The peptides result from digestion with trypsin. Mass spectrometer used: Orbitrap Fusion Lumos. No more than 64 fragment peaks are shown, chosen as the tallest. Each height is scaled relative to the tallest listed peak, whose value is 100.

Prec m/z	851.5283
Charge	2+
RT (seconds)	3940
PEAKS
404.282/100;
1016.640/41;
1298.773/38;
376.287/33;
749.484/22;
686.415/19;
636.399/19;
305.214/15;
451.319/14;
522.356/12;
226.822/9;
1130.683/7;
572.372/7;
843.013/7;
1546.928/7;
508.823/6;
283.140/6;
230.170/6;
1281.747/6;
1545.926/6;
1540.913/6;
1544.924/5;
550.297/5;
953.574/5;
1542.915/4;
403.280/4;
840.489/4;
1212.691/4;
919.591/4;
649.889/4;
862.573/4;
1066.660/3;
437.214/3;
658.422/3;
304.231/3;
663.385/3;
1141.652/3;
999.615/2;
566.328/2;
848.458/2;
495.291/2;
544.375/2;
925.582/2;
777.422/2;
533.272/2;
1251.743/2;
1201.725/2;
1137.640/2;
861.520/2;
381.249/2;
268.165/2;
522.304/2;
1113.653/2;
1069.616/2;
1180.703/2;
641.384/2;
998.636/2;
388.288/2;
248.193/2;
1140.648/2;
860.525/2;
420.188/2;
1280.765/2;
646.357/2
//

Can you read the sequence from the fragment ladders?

Charge 2+ and m/z 851.5283 put the neutral mass of the precursor at 1701.042 Da.

From the C-terminus, the y series, with water plus one proton (19.018) as its origin:
y1 451.319: +432.301 = K(+304.21)
y2 522.356: +71.037 = A
y3 636.399: +114.043 = N
y4 749.484: +113.085 = L/I
y5 862.573: +113.089 = L/I
y6 919.591: +57.018 = G
y7 1016.640: +97.049 = P
y8 1130.683: +114.043 = N
y9 1201.725: +71.042 = A
y10 1298.773: +97.048 = P
Remaining mass between the last y ion and MH+: 403.28 = V with the terminal +304.21

In the b series, reading runs from the N-terminus and begins at a proton (1.007):
b1 404.282: +403.275 = V with the terminal +304.21
b3 572.372: +168.090 = a gap that may be A + P (this step gives no order)
b4 686.415: +114.043 = N
b6 840.489: +154.074 = a gap that may be G + P (this step gives no order)
b7 953.574: +113.085 = L/I
b8 1066.660: +113.086 = L/I
b9 1180.703: +114.043 = N
b10 1251.743: +71.040 = A
Between the last b ion and the whole peptide (MH+ - H2O): 432.30 = K(+304.21)

The matching peptide is [+304.2071]-VPANPGILNAK[+304.2071]; 1701.043 Da is its calculated mass. The ladders do not distinguish L from I.

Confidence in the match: high
Ion assignments:
- 268.165: int PGI
- 283.140: int PAN
- 305.214: whole tag
- 376.287: a1
- 381.249: int PGIL
- 404.282: b1
- 437.214: int PANPG
- 451.319: y1
- 495.291: int PGILN
- 508.823: y7 2+
- 522.356: y2
- 544.375: a3
- 550.297: int PANPGI
- 566.328: int PGILNA
- 572.372: b3
- 636.399: y3
- 649.889: y10 2+
- 658.422: a4
- 686.415: b4
- 749.484: y4
- 840.489: b6
- 843.013: prec-NH3 2+
- 862.573: y5
- 919.591: y6
- 925.582: a7
- 953.574: b7
- 999.615: y7-NH3
- 1016.640: y7
- 1066.660: b8
- 1113.653: y8-NH3
- 1130.683: y8
- 1180.703: b9
- 1201.725: y9
- 1251.743: b10
- 1281.747: y10-NH3
- 1298.773: y10